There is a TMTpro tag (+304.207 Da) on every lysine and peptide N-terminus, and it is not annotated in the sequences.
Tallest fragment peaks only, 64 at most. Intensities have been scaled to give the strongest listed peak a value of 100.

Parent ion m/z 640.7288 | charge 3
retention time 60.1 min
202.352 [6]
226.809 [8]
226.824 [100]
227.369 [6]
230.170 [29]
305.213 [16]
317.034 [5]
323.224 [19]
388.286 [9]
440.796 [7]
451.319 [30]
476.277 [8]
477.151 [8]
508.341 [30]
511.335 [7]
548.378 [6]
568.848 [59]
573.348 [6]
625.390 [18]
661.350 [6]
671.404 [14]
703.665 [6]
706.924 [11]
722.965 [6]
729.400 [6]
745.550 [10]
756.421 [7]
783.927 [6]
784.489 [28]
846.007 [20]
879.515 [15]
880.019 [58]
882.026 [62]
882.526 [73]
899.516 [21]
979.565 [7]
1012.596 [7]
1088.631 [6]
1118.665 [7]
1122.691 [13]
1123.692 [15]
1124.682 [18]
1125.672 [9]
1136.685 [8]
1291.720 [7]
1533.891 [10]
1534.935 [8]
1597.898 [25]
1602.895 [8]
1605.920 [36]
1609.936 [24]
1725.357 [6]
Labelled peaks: 451.319 y1, 508.341 y2, 671.404 y3, 784.489 y4, 899.516 y5, 1012.596 y6, 476.277 b2, 511.335 b4^2, 1136.685 b5, 568.848 b5^2, 625.390 b6^2, 706.924 b7^2, 1118.665 b5-H2O, 305.213 tag ion
Match: GNKLDLYGK 99%
Modified residues: only the fixed ones
Calculated mass: 1919.1662 Da
Mass error: -0.8 ppm
Share of listed intensity explained: 28%
Cleavages seen: 7 of 8
Precursor neutral mass: 1919.165 Da
Order taken from the database: G1-N2

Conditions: Digestion enzyme: trypsin. For these measurements the instrument was Orbitrap Fusion Lumos.